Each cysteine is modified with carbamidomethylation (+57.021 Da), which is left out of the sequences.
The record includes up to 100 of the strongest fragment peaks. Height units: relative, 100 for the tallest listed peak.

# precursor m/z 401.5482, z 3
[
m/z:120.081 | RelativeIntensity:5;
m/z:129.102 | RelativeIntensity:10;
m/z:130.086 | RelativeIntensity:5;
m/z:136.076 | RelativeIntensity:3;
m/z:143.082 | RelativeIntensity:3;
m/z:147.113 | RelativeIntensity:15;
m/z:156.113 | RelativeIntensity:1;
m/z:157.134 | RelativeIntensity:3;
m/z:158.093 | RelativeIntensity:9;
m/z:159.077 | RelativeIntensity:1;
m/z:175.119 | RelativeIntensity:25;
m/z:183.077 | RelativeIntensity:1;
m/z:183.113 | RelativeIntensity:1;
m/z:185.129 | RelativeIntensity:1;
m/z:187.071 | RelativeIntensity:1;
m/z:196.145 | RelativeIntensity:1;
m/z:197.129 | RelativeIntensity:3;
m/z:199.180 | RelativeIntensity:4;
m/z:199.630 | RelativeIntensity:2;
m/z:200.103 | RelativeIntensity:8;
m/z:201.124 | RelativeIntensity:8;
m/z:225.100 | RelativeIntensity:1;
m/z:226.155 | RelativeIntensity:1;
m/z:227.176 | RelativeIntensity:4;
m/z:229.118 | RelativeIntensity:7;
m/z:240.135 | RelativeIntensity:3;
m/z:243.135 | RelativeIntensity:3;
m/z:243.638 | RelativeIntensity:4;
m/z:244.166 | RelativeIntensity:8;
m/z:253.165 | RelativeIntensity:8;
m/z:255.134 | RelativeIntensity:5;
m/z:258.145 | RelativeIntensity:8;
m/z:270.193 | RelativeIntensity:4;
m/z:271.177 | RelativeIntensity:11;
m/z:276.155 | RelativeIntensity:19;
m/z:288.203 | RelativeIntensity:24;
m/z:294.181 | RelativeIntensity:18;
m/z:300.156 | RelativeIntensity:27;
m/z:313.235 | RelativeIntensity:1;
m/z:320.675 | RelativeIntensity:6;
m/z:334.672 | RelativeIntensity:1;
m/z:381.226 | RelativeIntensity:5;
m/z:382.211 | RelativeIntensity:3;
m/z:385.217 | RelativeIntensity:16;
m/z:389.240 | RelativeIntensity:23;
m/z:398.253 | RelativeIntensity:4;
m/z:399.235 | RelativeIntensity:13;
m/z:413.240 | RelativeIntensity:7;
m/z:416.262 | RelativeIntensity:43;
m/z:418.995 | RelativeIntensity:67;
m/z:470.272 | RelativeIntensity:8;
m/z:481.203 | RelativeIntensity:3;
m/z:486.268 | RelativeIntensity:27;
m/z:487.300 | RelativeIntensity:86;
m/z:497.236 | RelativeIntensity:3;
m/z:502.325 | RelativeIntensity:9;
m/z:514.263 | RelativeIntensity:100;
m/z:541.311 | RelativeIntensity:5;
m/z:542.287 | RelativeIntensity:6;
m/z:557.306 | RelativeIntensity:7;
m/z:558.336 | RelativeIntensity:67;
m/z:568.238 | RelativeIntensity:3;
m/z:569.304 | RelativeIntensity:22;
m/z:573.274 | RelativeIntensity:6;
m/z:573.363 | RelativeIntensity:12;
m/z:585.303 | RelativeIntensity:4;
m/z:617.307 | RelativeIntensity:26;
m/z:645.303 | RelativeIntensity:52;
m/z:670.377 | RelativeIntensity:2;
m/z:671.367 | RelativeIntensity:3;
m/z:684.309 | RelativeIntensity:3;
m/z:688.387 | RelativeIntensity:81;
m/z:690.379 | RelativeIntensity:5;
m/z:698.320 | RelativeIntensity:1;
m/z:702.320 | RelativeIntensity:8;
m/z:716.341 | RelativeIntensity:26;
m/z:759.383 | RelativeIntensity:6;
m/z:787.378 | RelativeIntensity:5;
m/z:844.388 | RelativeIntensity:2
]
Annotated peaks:
y1 175.119
y2 288.203
y3 416.262
y4 487.300
y5 558.336
b2 270.193
b3 385.217
b4 514.263
b5 645.303
b6 716.341
b7 787.378
y1-NH3 158.093
y2-NH3 271.177
y3-H2O 398.253
y3-NH3 399.235
y4-NH3 470.272
y5-NH3 541.311
b2-NH3 253.165
b4-NH3 497.236
a4 486.268
a5 617.307
a7 759.383
internal-AA 143.082
internal-AQ 200.103
Putative peptide: LRDEMAAQLR
Match probability: 0.99
Modifications: none
Chemical formula: C49H87N17O16S
Monoisotopic mass: 1201.6237 Da
Mass error: -0.8 ppm
Share of listed intensity explained: 55%
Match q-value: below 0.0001
Neutral mass: 1201.623 Da

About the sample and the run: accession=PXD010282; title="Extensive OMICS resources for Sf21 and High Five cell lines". Organisms in this study: Spodoptera frugiperda and Trichoplusia ni. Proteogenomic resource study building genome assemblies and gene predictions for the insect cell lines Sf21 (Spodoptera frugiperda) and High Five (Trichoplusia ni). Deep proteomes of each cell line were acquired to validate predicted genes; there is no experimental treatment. Sample conditions: strain: High Five; material: cells; extract: tryptic peptides, high pH reversed-phase prefractionated; method: MaxQuant Andromeda peak list, HCD FTMS. Enzyme used for proteolysis: trypsin. Peaks come from MaxQuant's processed lists, in which most multiply charged fragments are given as 1+.